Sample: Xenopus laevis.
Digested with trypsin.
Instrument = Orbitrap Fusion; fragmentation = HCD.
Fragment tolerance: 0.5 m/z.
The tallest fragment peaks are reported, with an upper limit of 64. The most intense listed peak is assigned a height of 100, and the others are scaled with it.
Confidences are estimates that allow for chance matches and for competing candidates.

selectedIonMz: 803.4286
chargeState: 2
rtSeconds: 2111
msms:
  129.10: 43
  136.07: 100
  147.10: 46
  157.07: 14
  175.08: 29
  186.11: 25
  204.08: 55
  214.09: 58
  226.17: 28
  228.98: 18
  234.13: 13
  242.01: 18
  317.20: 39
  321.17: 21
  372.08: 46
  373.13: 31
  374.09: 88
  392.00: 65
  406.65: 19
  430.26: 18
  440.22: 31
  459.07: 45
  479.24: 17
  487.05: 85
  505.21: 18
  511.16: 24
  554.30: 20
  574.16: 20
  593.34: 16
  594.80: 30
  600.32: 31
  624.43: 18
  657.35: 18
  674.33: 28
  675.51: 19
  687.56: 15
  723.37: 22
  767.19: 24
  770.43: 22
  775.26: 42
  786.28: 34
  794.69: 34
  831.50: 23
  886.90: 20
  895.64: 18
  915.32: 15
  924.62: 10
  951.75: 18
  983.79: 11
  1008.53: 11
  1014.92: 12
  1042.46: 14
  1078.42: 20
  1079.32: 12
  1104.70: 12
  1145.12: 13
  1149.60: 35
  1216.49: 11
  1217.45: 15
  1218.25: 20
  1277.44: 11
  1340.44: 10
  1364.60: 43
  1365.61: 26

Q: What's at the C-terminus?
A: Lysine (K).

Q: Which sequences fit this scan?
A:
1. QISQAYEVLSDPKK (0.99)

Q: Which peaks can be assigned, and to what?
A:
136.07 → imm. Y
487.05 → y4
214.09 → a2
147.10 → y1
372.08 → y3
1364.60 → y12
129.10 → y1-H2O
1149.60 → y10
794.69 → p-H2O(2+)
786.28 → y7
440.22 → b4-NH3
674.33 → b6-NH3
1365.61 → y12 M+1
511.16 → b5-NH3
1078.42 → y9
574.16 → y5
242.01 → b2
915.32 → y8
1217.45 → b11-NH3
1079.32 → y9 M+1
1277.44 → y11
1216.49 → b11-H2O

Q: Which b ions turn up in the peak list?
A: b2.

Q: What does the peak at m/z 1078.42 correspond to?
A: m/z 1078.42 = y9; the last 9 residues (YEVLSDPKK), charge 1+.

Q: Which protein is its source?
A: DnaJ homolog subfamily A member 1 (dnaja1.S, A0A974DST7), residues 47 to 60.

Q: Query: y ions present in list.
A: y1, y3, y4, y5, y7, y8, y9, y10, y11 and y12.